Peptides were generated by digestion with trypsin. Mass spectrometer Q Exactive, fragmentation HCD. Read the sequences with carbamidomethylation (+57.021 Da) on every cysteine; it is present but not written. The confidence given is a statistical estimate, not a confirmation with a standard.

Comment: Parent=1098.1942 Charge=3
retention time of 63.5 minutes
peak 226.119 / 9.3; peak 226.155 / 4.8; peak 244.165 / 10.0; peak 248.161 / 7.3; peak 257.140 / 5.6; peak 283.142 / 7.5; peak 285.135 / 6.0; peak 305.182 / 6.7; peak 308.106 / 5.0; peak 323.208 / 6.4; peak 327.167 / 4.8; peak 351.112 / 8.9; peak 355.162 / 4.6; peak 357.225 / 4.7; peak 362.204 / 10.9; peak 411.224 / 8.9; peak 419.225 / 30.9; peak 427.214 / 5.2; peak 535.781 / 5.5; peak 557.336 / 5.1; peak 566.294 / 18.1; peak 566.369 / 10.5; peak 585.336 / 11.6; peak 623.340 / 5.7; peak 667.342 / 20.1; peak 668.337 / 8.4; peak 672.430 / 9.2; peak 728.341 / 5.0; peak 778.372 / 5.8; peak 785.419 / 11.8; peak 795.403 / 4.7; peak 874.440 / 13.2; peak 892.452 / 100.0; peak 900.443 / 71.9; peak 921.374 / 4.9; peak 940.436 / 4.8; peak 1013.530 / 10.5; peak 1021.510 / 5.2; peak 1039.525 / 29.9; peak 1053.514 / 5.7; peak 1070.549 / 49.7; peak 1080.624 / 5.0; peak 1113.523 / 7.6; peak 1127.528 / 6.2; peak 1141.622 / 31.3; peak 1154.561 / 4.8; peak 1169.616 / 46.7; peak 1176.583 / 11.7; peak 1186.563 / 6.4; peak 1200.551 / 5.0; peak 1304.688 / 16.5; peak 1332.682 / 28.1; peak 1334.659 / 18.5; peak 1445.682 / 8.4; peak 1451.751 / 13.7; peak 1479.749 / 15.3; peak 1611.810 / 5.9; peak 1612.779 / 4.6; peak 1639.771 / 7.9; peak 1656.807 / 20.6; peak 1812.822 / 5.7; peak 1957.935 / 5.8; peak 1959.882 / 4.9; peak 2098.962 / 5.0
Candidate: ISRVEAEDLGVYYCFQASHFPRTFGGGTK
P(correct): 90%
Other candidates: none close
Modifications: only the fixed ones
Chemical formula: C148H218N40O44S
Calculated monoisotopic mass: 3291.5771 Da
Cleavages seen: 15 of 28
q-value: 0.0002
Residues the ladder does not order: I1-R3, V4-E5, A6-E7, Y13-H19, F20-R22, T28-K29
Peak identities:
mz,ion
248.161,y2
305.182,y3
362.204,y4
419.225,y5
566.294,y6
667.342,y7
357.225,b3
585.336,b5
785.419,b7
900.443,b8
1013.530,b9
1070.549,b10
535.781,b10^2+
1169.616,b11
1332.682,b12
1113.523,b19^2+
1053.514,b10-17
1141.622,a11
1304.688,a12
257.140,int. HF-28
285.135,int. HF
308.106,int. CF